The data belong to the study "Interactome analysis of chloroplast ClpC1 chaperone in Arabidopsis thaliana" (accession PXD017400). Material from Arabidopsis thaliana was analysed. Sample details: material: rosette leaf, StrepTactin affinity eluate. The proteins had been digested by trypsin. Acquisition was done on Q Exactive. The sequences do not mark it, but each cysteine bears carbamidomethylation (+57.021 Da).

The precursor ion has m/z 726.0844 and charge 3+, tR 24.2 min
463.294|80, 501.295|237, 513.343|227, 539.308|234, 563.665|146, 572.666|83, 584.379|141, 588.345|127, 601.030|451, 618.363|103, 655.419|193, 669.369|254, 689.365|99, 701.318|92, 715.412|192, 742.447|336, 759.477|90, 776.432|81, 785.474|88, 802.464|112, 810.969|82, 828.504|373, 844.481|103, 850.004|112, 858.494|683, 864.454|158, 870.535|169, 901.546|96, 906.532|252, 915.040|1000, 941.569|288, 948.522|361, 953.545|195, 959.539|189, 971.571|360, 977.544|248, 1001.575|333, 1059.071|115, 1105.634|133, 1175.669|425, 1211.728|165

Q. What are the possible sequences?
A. KAISIAASKMPIKTQFIISE - 99%

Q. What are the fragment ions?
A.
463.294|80 unknown, 501.295|237 b10++, 513.343|227 b5, 539.308|234 unknown, 563.665|146 unknown, 572.666|83 unknown, 584.379|141 b6, 588.345|127 y10++, 601.030|451 unknown, 618.363|103 unknown, 655.419|193 b7, 669.369|254 unknown, 689.365|99 unknown, 701.318|92 unknown, 715.412|192 internal-PIKTQF, 742.447|336 b8, 759.477|90 unknown, 776.432|81 unknown, 785.474|88 unknown, 802.464|112 unknown, 810.969|82 unknown, 828.504|373 unknown, 844.481|103 unknown, 850.004|112 unknown, 858.494|683 b16++, 864.454|158 unknown, 870.535|169 b9, 901.546|96 unknown, 906.532|252 b17-NH3++, 915.040|1000 b17++, 941.569|288 unknown, 948.522|361 y8-NH3, 953.545|195 unknown, 959.539|189 unknown, 971.571|360 b18++, 977.544|248 unknown, 1001.575|333 b10, 1059.071|115 unknown, 1105.634|133 unknown, 1175.669|425 y10, 1211.728|165 b12

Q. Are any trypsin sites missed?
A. The count is 3, after K1, K9 and K13.

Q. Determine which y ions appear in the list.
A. y10.